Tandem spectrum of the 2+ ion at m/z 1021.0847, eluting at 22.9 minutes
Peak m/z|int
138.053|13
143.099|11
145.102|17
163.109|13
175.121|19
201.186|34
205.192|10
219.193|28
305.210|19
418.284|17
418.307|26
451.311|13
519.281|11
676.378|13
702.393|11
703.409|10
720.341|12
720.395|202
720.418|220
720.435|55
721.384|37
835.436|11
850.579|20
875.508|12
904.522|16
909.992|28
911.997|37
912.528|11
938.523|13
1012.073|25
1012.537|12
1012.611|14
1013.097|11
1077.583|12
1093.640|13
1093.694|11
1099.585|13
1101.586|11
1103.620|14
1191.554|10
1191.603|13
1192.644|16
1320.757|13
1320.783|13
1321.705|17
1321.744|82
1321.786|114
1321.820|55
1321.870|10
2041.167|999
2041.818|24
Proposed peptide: [+304.2054]-IK[+304.2054]NEIDPSLTFR
Estimated confidence: 0.90
Formula: C78[13C]14H153N23[15N]2O26
Calculated mass: 2040.1829 Da
Mass error: -13.7 ppm
Matched intensity: 16%
Cleavages seen: 5 of 11
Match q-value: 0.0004
Neutral mass: 2040.155 Da
Stretches of unproven order: I1-K2, N3-E4, P7-F11
Explained peaks: 175.121 y1, 720.395 y6, 835.436 y7, 1191.603 y10, 1093.694 b4, 1321.786 b6, 702.393 y6-H2O

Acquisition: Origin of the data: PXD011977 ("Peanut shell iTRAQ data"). Sample species: Arachis hypogaea. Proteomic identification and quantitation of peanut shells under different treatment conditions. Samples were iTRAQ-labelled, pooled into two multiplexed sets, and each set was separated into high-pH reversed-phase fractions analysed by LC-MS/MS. Sample details: run type: fraction series; material: shell; extract: high-pH reversed-phase peptide fraction; itraq channels: mixed treatment conditions. For digestion, trypsin was used. Note that the instrument was TripleTOF 5600.